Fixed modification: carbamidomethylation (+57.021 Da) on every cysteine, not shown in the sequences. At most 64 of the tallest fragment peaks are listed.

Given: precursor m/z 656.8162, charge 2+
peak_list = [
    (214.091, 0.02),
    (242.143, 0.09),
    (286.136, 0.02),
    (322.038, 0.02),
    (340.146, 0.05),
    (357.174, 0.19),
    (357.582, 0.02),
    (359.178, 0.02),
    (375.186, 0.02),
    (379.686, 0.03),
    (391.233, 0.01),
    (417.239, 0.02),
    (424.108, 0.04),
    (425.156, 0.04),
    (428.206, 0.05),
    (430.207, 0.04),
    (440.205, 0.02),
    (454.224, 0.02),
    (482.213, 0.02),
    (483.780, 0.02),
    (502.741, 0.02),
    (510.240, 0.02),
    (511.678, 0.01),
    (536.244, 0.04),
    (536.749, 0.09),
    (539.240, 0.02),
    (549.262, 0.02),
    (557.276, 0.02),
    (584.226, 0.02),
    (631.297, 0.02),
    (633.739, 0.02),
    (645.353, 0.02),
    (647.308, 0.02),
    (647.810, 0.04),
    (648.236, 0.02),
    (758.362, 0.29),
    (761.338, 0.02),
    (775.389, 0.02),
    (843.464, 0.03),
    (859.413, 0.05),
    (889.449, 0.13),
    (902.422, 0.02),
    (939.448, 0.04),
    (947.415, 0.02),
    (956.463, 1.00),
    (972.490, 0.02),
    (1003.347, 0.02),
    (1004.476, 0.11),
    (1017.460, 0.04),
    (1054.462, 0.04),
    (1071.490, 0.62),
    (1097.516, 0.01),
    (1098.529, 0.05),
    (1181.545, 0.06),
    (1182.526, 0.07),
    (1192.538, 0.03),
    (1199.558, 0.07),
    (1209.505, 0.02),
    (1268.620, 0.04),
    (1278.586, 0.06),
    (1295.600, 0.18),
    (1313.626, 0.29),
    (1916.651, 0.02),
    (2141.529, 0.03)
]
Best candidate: LQDPTPDELER
Confidence: very high
Modifications: none; Chemical formula: C55H89N15O22; Explained intensity: 59%; Cleavages seen: 6 of 10; Protein match: Class E vacuolar protein-sorting machinery protein HSE1 (PDIGIT_LOCUS4748, A0A9W4XNL9); Organism: Periconia digitata; Residues whose order the peaks leave open: P6-E8, L9-R11
Labelled peaks: y8 at 956.463, y9 at 1071.490, y6 at 758.362, b3 at 357.174, y10-NH3 at 1182.526, y10 at 1199.558, y10-H2O at 1181.545, y7 at 859.413, b3-NH3 at 340.146, y9-NH3 at 1054.462, precursor-H2O^2 at 647.810, y7^2 at 430.207, y8-NH3 at 939.448, y9^2 at 536.244, y6^2 at 379.686, b4 at 454.224, y3 at 417.239

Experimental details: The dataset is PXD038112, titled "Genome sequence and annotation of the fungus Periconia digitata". The sample was obtained from Periconia digitata. The sample: strain: Y3 (CNCM I-4278); material: mycelium. The protease here was trypsin. The spectra were recorded on timsTOF Pro.